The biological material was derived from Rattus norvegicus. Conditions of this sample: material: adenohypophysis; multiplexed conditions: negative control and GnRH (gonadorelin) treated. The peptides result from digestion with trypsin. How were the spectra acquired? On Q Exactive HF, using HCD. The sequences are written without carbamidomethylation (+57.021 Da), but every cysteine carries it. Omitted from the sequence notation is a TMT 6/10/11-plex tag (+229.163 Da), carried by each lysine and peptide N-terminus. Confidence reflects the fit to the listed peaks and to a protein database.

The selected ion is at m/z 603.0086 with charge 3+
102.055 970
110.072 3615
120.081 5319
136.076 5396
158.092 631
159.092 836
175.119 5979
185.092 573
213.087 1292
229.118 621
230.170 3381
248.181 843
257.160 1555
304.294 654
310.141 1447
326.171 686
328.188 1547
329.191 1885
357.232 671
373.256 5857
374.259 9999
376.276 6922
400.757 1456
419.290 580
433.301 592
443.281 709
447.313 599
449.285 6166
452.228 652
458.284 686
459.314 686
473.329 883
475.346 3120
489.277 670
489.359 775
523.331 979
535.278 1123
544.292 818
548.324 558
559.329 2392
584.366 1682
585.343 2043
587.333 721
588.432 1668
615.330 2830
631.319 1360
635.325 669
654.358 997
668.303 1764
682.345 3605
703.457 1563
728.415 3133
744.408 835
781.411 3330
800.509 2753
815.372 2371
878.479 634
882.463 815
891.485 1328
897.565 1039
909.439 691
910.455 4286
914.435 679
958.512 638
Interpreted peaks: 376.28 y1; 475.35 y2; 588.43 y3; 703.46 y4; 800.51 y5; 400.76 y5^2+; 897.57 y6; 449.29 y6^2+; 535.28 b3; 682.35 b4; 781.41 b5; 910.46 b6; 882.46 a6; 310.14 internal PPD; 326.17 internal VEP; 328.19 internal DIV; 102.06 Imm-E; 120.08 Imm-F; 230.17 whole tag
First choice: MSSFVEPPDIVK 0.99
PTMs: only the fixed ones
Monoisotopic mass: 1806.0003 Da
Error: +2.0 ppm
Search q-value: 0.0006
Neutral mass: 1806.004 Da